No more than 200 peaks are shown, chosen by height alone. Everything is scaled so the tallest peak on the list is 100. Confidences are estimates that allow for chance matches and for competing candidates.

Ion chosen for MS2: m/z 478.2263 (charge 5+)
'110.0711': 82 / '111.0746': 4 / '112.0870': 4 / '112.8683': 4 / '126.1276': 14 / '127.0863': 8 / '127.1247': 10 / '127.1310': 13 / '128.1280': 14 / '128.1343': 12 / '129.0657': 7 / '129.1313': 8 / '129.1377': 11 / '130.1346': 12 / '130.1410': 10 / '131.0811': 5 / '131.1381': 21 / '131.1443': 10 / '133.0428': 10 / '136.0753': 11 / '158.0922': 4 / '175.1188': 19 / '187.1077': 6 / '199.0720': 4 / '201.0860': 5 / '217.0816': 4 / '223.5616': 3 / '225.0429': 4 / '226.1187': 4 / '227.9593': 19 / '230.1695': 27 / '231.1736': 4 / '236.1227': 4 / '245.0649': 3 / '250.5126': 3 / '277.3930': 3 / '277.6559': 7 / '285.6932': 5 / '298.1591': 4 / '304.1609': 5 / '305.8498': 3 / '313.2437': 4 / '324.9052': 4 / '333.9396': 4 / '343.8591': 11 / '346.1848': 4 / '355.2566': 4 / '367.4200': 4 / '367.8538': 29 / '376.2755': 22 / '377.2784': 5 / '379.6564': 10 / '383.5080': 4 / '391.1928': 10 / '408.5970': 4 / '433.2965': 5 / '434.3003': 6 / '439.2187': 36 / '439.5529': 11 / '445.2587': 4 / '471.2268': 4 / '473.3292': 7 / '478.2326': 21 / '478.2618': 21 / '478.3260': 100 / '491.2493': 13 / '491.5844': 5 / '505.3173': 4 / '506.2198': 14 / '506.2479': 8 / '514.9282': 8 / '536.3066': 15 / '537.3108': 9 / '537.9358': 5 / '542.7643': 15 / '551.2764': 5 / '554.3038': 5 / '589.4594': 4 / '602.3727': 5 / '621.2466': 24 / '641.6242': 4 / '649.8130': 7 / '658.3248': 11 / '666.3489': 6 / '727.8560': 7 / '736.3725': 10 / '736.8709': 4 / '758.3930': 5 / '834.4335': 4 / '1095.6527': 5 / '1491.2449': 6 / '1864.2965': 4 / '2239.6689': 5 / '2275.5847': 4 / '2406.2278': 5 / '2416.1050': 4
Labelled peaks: 110.0711 [imm. H] | 439.2187 [b9+++] | 367.8538 [b7+++] | 230.1695 [whole tag] | 621.2466 [y5] | 131.1381 [reporter ion] | 175.1188 [y1] | 542.7643 [b7-NH3++] | 128.1280 [reporter ion] | 506.2198 [y4] | 126.1276 [reporter ion] | 127.1310 [reporter ion] | 491.2493 [b11+++] | 130.1346 [reporter ion] | 128.1343 [reporter ion] | 439.5529 [b9+++ iso1] | 658.3248 [b9++] | 129.1377 [reporter ion] | 736.3725 [b11++] | 379.6564 [y6++] | 130.1410 [reporter ion] | 391.1928 [y3] | 131.1443 [reporter ion] | 127.1247 [reporter ion] | 129.1313 [reporter ion] | 514.9282 [b12+++] | 129.0657 [int(GA)] | 649.8130 [b9-NH3++] | 727.8560 [b11-NH3++] | 491.5844 [b11+++ iso1] | 304.1609 [y2] | 551.2764 [b7++] | 201.0860 [int(AE)] | 199.0720 [int(SE-H2O)] | 231.1736 [whole tag iso1] | 736.8709 [b11++ iso1] | 158.0922 [y1-NH3] | 111.0746 [imm. H iso1] | 112.0870 [imm. R-NH3] | 217.0816 [int(SE)]
Call: [TMT6plex]-EAERRDDVDVGASHDDSER (confidence 99%)
Elemental formula: C91[13C]4H152N31[15N]O40
Theoretical neutral mass: 2386.0948 Da
Error: +0.1 ppm
Backbone bonds with an ion: 10 of 18
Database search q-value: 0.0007
Neutral mass: 2386.095 Da
Residues whose order the peaks leave open: E1-D7, V8-D9, V10-G11

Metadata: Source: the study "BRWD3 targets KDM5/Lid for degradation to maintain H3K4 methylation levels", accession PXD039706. Source organism: Drosophila melanogaster. Sample conditions: material: embryos; time: 18-24 h after egg laying; extract: anti-HA immunoprecipitation; mixed conditions: BRWD3-HA IP and Oregon-R control IP, 3 replicates each. Protease used: trypsin. Spectra were recorded on Orbitrap Fusion using HCD fragmentation.